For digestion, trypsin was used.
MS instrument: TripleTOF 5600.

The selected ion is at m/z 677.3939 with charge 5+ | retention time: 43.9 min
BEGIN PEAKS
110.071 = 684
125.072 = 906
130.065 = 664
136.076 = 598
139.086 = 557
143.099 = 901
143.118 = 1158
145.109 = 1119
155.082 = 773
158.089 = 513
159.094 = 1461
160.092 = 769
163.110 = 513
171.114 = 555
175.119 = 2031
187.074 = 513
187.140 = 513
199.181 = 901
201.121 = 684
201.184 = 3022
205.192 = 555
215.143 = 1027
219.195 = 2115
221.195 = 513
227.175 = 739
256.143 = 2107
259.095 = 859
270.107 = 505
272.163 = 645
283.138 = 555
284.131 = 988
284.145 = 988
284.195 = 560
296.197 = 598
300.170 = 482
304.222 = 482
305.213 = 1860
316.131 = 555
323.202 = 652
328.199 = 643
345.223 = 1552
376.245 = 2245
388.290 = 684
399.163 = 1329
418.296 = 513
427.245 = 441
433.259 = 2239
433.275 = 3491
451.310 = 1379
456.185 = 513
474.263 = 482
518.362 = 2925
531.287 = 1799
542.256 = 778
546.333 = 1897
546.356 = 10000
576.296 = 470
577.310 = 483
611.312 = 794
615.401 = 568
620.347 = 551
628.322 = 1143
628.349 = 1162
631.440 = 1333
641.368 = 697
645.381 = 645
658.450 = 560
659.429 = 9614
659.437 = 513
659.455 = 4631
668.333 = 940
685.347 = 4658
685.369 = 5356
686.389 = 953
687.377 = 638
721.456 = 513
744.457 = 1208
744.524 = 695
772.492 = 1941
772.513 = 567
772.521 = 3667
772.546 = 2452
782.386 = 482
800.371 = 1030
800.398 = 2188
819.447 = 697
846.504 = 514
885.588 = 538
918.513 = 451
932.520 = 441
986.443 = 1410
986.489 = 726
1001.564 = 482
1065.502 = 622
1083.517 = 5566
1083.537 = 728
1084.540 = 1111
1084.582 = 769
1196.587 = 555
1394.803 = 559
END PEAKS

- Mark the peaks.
  546.356 = b3 | 1083.517 = y10 | 685.369 = y7 | 772.521 = b5 | 433.275 = b2 | 518.362 = a3 | 376.245 = b1 | 800.398 = y8 | 175.119 = y1 | 305.213 = intact tag | 531.287 = y5 | 345.223 = y3 | 159.094 = immonium W | 631.440 = a4 | 399.163 = internal PWD | 744.457 = internal PDK[iTRAQ8plex]V | 628.349 = y6 | 668.333 = y7-NH3 | 611.312 = y6-NH3 | 542.256 = y10(2+) | 986.489 = y9 | 744.524 = a5 | 645.381 = internal PDK[iTRAQ8plex] | 328.199 = y3-NH3 | 1065.502 = y10-H2O | 284.195 = internal GLL | 1196.587 = y11 | 456.185 = internal PWDG | 659.437 = b4 | 270.107 = internal DGP | 782.386 = y8-H2O | 474.263 = y4

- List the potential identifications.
  [iTRAQ8plex]-AGLLLLSSPDK[iTRAQ8plex]VTIGLLPWDGPGEGLR (confidence 0.99)

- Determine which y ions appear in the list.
  y1, y3, y4, y5, y6, y7, y8, y9, y10 and y11.

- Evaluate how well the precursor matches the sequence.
  Error in ppm: -4.6 (calculated m/z 677.3970).